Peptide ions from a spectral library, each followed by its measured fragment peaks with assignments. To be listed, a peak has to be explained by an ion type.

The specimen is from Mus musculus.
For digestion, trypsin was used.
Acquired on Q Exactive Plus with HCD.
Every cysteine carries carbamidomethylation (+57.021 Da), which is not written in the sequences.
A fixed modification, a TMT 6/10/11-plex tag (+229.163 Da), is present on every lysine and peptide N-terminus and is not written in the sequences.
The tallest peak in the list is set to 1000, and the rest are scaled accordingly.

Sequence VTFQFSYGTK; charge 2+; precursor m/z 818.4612
x 101.0714, rel 25, annotation imm. Q; x 120.0810, rel 37, annotation imm. F; x 136.0756, rel 30, annotation imm. Y; x 230.1702, rel 1000, annotation whole tag; x 301.2435, rel 219, annotation a1+; x 329.2385, rel 274, annotation b1+;
x 376.2756, rel 188, annotation y1+; x 402.2908, rel 22, annotation a2+; x 430.2863, rel 128, annotation b2+; x 477.3234, rel 55, annotation y2+; x 534.3448, rel 123, annotation y3+; x 549.3599, rel 51, annotation a3+;
x 559.3443, rel 21, annotation b3-H2O+; x 577.3542, rel 75, annotation b3+; x 677.4176, rel 38, annotation a4+; x 697.4078, rel 90, annotation y4+; x 705.4125, rel 130, annotation b4+; x 784.4402, rel 108, annotation y5+;
x 809.9515, rel 37, annotation precursor-NH3++; x 824.4855, rel 20, annotation a5+; x 852.4792, rel 50, annotation b5+; x 931.5056, rel 82, annotation y6+; x 939.5145, rel 44, annotation b6+; x 1042.5483, rel 22, annotation y7-NH3+;
x 1059.5605, rel 36, annotation y7+; x 1206.6401, rel 29, annotation y8+; x 1307.6766, rel 66, annotation y9+
P(correct): 99%

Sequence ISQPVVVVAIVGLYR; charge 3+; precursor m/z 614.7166
x 136.0752, rel 191, annotation imm. Y; x 158.0917, rel 78, annotation y1-NH3+; x 171.1486, rel 132, annotation internal VV-CO; x 175.1183, rel 324, annotation y1+; x 198.1232, rel 71, annotation internal QP-CO; x 199.1435, rel 145, annotation internal VV;
x 226.1176, rel 306, annotation internal QP; x 230.1693, rel 702, annotation whole tag; x 270.1797, rel 106, annotation internal VVA; x 315.2579, rel 83, annotation a1+; x 321.1543, rel 138, annotation y2-NH3+; x 343.2529, rel 163, annotation b1+;
x 430.2838, rel 91, annotation b2+; x 508.2856, rel 303, annotation y4+; x 530.3486, rel 85, annotation a3+; x 540.3317, rel 72, annotation b3-H2O+; x 558.3428, rel 1000, annotation b3+; x 607.3522, rel 179, annotation y5+;
x 720.4359, rel 224, annotation y6+; x 754.4619, rel 372, annotation b5+; x 791.4737, rel 293, annotation y7+; x 853.5292, rel 328, annotation b6+; x 890.5411, rel 156, annotation y8+; x 952.5989, rel 127, annotation b7+;
x 989.6115, rel 170, annotation y9+; x 1088.6805, rel 124, annotation y10+
P(correct): 99%

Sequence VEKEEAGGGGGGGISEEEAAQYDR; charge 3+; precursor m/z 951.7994
x 112.0872, rel 53, annotation imm. R-NH3; x 136.0757, rel 75, annotation imm. Y; x 158.0924, rel 83, annotation y1-NH3+; x 175.1189, rel 1000, annotation y1+; x 200.1027, rel 53, annotation internal AQ; x 230.1700, rel 796, annotation whole tag;
x 273.1187, rel 67, annotation y2-NH3+; x 290.1458, rel 72, annotation y2+; x 301.2432, rel 162, annotation a1+; x 329.2384, rel 203, annotation b1+; x 408.2724, rel 73, annotation b3++; x 436.1823, rel 66, annotation y3-NH3+;
x 453.2095, rel 93, annotation y3+; x 458.2804, rel 149, annotation b2+; x 472.7940, rel 181, annotation b4++; x 537.3154, rel 367, annotation b5++; x 572.8345, rel 152, annotation b6++; x 581.2668, rel 70, annotation y4+;
x 601.3460, rel 113, annotation b7++; x 629.8553, rel 137, annotation b8++; x 652.3041, rel 137, annotation y5+; x 658.3641, rel 98, annotation b9++; x 686.8760, rel 114, annotation b10++; x 715.3868, rel 114, annotation b11++;
x 723.3408, rel 253, annotation y6+; x 743.8977, rel 141, annotation b12++; x 744.3989, rel 149, annotation b12++ isotope; x 772.4081, rel 474, annotation b13++; x 828.9498, rel 208, annotation b14++; x 852.3836, rel 141, annotation y7+;
x 863.4605, rel 74, annotation b15-H2O++; x 863.9612, rel 89, annotation b15-NH3++; x 872.4659, rel 108, annotation b15++; x 936.9888, rel 81, annotation b16++; x 937.4888, rel 133, annotation b16++ isotope; x 945.7989, rel 62, annotation precursor-H2O+++;
x 946.1302, rel 187, annotation precursor-NH3+++; x 981.4243, rel 146, annotation y8+; x 1001.5075, rel 86, annotation b17++; x 1066.0348, rel 76, annotation b18++; x 1066.5321, rel 155, annotation b18++ isotope; x 1073.6233, rel 55, annotation b5+;
x 1110.4690, rel 69, annotation y9+; x 1197.5005, rel 238, annotation y10+; x 1340.1323, rel 98, annotation b23++; x 1709.7314, rel 74, annotation y18+; x 1780.7777, rel 65, annotation y19+; x 1781.7864, rel 88, annotation y19+ isotope
P(correct): 99%